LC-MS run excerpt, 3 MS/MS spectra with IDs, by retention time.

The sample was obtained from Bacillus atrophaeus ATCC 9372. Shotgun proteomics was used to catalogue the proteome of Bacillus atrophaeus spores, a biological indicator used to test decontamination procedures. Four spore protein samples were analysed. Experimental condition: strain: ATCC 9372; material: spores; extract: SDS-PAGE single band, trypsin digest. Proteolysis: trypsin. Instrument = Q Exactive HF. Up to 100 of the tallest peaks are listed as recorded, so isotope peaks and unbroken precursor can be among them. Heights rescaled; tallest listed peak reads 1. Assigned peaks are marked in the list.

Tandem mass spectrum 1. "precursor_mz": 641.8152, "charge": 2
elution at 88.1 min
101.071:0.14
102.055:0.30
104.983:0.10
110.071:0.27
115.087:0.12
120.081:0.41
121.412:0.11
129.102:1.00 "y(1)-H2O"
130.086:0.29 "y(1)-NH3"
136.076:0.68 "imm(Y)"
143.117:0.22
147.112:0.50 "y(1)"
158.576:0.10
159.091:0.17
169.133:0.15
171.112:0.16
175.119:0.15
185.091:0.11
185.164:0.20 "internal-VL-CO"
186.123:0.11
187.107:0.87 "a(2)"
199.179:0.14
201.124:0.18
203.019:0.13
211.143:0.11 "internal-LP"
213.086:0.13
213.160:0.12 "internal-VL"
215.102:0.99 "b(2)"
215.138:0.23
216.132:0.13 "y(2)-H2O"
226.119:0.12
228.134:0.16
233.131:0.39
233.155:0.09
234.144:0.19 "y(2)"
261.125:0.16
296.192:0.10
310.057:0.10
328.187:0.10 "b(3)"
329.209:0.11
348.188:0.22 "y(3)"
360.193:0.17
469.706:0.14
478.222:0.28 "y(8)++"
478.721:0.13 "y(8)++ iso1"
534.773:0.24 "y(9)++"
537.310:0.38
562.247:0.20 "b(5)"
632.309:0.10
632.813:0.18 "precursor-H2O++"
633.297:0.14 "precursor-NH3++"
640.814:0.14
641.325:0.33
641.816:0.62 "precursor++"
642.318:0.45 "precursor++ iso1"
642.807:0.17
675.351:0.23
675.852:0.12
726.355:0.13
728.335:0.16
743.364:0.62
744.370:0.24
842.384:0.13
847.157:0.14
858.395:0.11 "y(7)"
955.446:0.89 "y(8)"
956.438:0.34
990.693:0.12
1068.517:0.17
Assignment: DVLPDPIYNSK with a sodium ion in place of a proton (+21.982 Da) (unlocalised) - 90%
Source protein: Small ribosomal subunit protein uS7 (rpsG, A0ABN3ZGN3)
Measured neutral mass: 1281.616 Da

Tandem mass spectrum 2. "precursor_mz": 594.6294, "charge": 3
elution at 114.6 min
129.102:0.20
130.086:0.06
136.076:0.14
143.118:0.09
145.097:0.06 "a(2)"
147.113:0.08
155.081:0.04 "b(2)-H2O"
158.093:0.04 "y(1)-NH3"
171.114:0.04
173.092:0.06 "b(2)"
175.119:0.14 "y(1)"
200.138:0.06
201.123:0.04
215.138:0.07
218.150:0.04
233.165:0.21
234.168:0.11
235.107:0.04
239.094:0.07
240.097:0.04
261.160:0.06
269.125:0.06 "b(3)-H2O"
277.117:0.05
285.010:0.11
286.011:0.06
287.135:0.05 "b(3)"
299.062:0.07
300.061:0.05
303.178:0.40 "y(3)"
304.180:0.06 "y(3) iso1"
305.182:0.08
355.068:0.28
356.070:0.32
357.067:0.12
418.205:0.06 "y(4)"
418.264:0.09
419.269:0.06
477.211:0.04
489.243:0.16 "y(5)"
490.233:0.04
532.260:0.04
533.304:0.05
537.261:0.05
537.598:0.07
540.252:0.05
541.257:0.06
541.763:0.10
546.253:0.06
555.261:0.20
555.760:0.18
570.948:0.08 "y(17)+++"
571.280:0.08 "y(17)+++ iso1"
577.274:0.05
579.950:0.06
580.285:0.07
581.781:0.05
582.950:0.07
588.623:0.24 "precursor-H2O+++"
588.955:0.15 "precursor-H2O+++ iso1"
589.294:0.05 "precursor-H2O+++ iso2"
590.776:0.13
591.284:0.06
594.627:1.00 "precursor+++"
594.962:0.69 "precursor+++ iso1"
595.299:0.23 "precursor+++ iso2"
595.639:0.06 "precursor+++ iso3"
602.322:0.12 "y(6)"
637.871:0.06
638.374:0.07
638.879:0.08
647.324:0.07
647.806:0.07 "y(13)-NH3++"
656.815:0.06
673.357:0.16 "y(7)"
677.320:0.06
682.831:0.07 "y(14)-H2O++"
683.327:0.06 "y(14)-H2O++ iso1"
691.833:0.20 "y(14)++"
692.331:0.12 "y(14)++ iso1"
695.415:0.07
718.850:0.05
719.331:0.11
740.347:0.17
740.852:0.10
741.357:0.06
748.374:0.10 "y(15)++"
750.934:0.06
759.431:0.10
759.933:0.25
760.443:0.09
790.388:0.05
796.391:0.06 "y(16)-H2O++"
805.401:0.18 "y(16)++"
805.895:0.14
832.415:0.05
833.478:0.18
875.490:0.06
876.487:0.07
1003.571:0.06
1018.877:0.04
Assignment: ATNLAIASISEAIADAGR and a calcium ion in place of two protons (+37.947 Da), position not fixed by the fragments - 90%
Source protein: Beta-ketoacyl synthase (BATR1942_00930, A0ABM9SYB9)
Measured neutral mass: 1780.866 Da

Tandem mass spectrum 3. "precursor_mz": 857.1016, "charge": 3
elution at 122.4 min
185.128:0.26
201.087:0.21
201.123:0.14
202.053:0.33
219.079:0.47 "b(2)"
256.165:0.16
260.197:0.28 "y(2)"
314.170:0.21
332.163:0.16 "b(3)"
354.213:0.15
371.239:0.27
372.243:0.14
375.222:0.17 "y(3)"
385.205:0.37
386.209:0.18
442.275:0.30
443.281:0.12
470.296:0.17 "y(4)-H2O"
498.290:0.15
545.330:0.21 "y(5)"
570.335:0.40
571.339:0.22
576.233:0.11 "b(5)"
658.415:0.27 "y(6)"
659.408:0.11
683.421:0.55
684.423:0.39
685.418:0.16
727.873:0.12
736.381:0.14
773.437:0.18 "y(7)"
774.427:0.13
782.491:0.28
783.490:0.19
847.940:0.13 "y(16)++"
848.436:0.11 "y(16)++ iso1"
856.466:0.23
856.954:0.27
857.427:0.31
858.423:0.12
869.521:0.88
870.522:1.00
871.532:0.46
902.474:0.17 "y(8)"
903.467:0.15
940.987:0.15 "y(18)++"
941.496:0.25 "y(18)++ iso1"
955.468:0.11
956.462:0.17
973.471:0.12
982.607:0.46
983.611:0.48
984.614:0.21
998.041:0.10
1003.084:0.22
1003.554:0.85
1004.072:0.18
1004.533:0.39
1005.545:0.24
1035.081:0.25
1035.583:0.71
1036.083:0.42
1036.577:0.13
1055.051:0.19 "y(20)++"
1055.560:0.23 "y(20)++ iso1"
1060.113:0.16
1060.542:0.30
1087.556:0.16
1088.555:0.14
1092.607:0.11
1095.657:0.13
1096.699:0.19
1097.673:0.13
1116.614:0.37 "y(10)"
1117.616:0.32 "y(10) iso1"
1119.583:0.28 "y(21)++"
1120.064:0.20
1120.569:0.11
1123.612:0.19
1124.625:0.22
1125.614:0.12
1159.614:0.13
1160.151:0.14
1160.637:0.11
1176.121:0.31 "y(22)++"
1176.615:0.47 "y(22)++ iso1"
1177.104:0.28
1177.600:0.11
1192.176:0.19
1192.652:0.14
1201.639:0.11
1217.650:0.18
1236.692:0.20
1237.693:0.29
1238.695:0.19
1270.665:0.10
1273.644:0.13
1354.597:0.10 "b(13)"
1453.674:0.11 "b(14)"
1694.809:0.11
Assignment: AM(ox)LEDISVLTGGEVITEDLGLDLK with a sodium ion in place of a proton (+21.982 Da); the site is not settled - 90%
Source protein: Chaperonin GroEL (groEL, A0ABM5LTA9)
Measured neutral mass: 2568.283 Da